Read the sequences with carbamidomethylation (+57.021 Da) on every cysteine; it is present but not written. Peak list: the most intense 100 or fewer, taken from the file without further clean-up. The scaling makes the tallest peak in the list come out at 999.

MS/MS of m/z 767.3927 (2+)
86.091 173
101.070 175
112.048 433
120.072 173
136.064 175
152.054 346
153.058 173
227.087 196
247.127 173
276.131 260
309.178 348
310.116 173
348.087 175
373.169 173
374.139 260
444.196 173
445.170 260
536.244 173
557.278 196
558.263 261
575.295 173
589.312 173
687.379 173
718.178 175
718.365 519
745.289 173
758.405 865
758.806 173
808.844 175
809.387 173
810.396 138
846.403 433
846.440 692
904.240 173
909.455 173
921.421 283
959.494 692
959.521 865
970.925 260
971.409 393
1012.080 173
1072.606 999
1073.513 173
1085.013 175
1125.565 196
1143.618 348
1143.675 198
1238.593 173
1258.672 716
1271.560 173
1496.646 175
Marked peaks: 589.312 y5; 846.403 y7; 959.494 y8; 1143.618 y10; 276.131 b2; 1073.513 b9; 374.139 b3-NH3; 444.196 b4-H2O; 445.170 b4-NH3; 557.278 b5-H2O; 558.263 b5-NH3; 101.070 a1
Assignment: QFDALLQEQSAQR
How sure: almost certain
Modified residues: none
Formula: C65H104N20O23
Calculated mass: 1532.7583 Da
Error: +8.2 ppm
Matched intensity: 23%
Backbone bonds with an ion: 6 of 12
Source protein: Uncharacterized protein YqcA (yqcA, P65368)
Organism: Escherichia coli
Order not shown by the fragments: Q1-F2, A4-L5, Q7-E8, S10-R13

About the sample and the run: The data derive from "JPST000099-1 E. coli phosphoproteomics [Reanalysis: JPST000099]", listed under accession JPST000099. Organism of origin: Escherichia coli. The sample: extract: phosphopeptide enrichment. Proteolytic enzyme: trypsin. MS instrument: TripleTOF 5600.